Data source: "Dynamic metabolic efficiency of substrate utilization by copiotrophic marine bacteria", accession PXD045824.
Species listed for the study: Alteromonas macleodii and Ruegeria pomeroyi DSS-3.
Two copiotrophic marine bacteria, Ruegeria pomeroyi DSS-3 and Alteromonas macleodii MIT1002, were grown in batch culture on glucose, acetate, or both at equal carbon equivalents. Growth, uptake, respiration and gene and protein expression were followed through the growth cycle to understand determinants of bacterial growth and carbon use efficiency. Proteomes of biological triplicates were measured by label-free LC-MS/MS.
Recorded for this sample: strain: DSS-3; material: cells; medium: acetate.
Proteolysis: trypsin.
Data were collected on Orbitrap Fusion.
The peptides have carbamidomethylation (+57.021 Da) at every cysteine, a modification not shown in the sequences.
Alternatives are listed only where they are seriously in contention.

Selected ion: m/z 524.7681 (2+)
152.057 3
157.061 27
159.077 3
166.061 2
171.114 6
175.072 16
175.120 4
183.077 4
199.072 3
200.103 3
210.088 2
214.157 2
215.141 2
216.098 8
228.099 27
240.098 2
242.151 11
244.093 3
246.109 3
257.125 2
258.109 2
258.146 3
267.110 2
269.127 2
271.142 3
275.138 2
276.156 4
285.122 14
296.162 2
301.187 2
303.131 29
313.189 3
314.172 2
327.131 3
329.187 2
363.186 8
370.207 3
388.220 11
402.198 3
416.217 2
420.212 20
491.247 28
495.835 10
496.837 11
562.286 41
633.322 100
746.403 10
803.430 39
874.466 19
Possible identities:
1) SSAGIAAAGSEK (confidence 0.99)
PTMs: none | Molecular formula: C42H73N13O18 | Calculated monoisotopic mass: 1047.5197 Da | Matched intensity: 86% | From protein: Acetylornithine aminotransferase (argD, Q5LUU0) | Taxon: Ruegeria pomeroyi | Residues the ladder does not order: E11-K12
Peak labels: 276.156 = y2, 363.186 = y3, 420.212 = y4, 491.247 = y5, 562.286 = y6, 633.322 = y7, 746.403 = y8, 803.430 = y9, 874.466 = y10, 175.072 = b2, 246.109 = b3, 303.131 = b4, 416.217 = b5, 258.146 = y2-H2O, 402.198 = y4-H2O, 157.061 = b2-H2O, 228.099 = b3-H2O, 285.122 = b4-H2O, 275.138 = a4, 388.220 = a5, 159.077 = internal SA, 171.114 = internal GI, 200.103 = internal AAG, 216.098 = internal SAG, 242.151 = internal AGI, 271.142 = internal AAAG, 313.189 = internal AGIA